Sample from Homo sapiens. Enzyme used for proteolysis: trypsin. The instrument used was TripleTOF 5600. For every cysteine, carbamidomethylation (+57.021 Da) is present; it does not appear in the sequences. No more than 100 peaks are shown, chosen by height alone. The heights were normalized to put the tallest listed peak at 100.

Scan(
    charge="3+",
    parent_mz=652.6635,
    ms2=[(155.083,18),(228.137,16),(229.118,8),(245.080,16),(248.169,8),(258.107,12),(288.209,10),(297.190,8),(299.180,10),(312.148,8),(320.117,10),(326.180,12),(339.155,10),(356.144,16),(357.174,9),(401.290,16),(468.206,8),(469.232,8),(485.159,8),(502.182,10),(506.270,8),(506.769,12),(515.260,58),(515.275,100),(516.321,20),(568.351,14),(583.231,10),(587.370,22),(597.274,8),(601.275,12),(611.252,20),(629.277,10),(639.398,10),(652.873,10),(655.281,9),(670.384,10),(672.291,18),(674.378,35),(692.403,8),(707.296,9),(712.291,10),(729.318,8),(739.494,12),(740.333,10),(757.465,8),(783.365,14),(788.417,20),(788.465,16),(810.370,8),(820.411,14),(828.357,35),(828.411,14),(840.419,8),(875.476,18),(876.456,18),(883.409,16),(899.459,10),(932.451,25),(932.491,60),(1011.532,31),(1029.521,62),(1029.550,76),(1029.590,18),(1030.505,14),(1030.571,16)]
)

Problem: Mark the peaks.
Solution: 288.209 y2, 401.290 y3, 516.321 y4, 674.378 y6, 788.417 y7, 875.476 y8, 932.491 y9, 1029.521 y10, 515.275 y10^2, 299.180 b3, 672.291 b6, 828.357 b8, 1011.532 y10-H2O, 506.270 y10-H2O^2, 506.769 y10-NH3^2, 820.411 y16-H2O^2, 810.370 b8-H2O, 502.182 int QEDE

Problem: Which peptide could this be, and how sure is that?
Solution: AVQEDEVGVPGSNSADLLR - 99%